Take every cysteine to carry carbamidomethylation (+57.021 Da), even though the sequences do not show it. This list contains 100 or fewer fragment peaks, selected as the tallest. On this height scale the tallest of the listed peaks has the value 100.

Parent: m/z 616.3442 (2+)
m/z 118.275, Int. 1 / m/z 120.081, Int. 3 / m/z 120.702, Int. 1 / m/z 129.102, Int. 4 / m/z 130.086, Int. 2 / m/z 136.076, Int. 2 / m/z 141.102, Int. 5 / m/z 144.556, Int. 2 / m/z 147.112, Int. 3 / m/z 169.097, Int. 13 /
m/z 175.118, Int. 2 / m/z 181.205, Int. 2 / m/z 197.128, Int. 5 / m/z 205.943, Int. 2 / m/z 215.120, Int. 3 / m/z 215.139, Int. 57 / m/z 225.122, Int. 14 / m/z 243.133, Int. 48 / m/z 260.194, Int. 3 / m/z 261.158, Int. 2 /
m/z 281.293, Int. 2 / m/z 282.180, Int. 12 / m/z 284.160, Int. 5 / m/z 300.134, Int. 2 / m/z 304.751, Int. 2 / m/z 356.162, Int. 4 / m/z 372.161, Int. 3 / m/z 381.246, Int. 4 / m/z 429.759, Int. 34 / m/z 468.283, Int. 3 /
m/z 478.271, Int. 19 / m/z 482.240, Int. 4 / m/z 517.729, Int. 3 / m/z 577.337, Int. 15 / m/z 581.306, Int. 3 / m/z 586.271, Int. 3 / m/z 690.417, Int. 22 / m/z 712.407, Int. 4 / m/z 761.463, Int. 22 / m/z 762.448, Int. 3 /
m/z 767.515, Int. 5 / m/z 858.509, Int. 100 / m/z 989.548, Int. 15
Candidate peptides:
- Q[Deamidated]LMPALVSMLK, probability 0.99
PTMs: deamidation on Q1
Molecular formula: C55H98N12O15S2
Calculated monoisotopic mass: 1230.6716 Da
Share of listed intensity explained: 86%
Cleavages seen: 8 of 10
Measured neutral mass: 1230.674 Da
Order taken from the database: Q1-L2, S8-M9
Fragment matches:
147.112: y1 +K
260.194: y2 +L
478.271: y4 +SM
577.337: y5 +V
690.417: y6 +L
761.463: y7 +A
858.509: y8 +P
429.759: y8(2+)
989.548: y9 +M
243.133: b2 +Q[Deamidated]L
129.102: y1-H2O
130.086: y1-NH3
225.122: b2-H2O
356.162: b3-H2O
215.139: a2
141.102: int PA-CO
169.097: int PA
282.180: int PAL
381.246: int PALV
468.283: int PALVS

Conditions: Taxon: Homo sapiens. MS/MS fragmentation: HCD.